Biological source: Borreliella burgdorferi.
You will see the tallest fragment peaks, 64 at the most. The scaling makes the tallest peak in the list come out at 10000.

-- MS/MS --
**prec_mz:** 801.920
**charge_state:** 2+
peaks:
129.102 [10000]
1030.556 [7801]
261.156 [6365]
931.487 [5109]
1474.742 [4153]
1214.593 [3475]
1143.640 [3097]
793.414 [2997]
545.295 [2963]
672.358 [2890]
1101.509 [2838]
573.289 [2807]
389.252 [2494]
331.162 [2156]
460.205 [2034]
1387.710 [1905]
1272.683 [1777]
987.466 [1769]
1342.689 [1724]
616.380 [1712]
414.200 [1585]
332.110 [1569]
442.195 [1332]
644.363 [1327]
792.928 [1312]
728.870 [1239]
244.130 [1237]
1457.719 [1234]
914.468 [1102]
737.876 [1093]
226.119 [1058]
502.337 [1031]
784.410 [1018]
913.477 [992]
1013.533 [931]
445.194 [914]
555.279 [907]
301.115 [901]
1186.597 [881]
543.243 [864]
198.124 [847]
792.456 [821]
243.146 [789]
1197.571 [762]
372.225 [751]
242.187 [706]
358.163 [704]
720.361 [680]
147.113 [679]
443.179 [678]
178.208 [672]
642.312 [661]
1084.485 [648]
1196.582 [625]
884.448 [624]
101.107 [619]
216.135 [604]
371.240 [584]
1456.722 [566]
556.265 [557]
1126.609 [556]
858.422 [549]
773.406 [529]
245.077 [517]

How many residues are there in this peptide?
12 amino acid residues.

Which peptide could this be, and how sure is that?
KIM(+15.99)EILY(+79.97)NIKNK
Assignment confidence: 98%
Alternatives: none close

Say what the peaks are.
a1: 101.107
y1-H2O: 129.102
y1: 147.113
b2: 242.187
y2-H2O: 243.146
y2-NH3: 244.130
y2: 261.156
y3-H2O: 371.240
y3-NH3: 372.225
y3: 389.252
y4: 502.337
y5: 616.380
b11-NH3++: 720.361
b11++: 728.870
y11++: 737.876
precursor-NH3++: 793.414
b7: 987.466
b8-NH3: 1084.485
b8: 1101.509
a9: 1186.597
b9-H2O: 1196.582
b9-NH3: 1197.571
b9: 1214.593
b10: 1342.689
b11: 1456.722
y11-NH3: 1457.719
y11: 1474.742

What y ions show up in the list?
y1, y2, y3, y4, y5 and y11.

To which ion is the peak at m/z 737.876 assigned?
m/z 737.876 is identified as y11++, representing the last 11 residues (IMEILYNIKNK), charge 2+.